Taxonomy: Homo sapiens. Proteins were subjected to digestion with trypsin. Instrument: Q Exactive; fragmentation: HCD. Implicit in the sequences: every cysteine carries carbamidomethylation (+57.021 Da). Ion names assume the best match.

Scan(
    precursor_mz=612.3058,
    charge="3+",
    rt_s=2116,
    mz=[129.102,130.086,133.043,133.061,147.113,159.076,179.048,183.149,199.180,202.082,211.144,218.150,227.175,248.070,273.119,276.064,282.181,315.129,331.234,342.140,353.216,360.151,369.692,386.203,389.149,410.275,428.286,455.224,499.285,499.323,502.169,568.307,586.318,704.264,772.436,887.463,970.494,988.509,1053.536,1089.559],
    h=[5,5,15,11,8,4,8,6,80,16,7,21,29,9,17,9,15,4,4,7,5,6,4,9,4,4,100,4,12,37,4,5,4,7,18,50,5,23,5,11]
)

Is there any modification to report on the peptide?
Yes (deamidation on N10).

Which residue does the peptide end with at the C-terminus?
Lysine, written K.

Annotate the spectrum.
y4+: 428.29
a2+: 199.18
y8+: 887.46
y5+: 499.32
b2+: 227.18
y9+: 988.51
y2+: 218.15
y7+: 772.44
SNA internal: 273.12
SN internal: 202.08
immonium C(cam): 133.04
LAP internal: 282.18
b5+: 499.29
y10+: 1089.56
SC internal: 248.07
N(+0.98)C internal: 276.06
ISNA internal: 386.20
y1+: 147.11
PL internal: 211.14
SNAS internal: 360.15
PL-CO internal: 183.15
y1-H2O+: 129.10
y1-NH3+: 130.09
y9-H2O+: 970.49
b6-H2O+: 568.31
APLA internal: 353.22
AS internal: 159.08
b6+: 586.32
y3+: 331.23
N(+0.98)CL internal: 389.15
y4-H2O+: 410.28

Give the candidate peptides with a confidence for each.
IISNASCTTN(+0.98)CLAPLAK, almost certain, 99%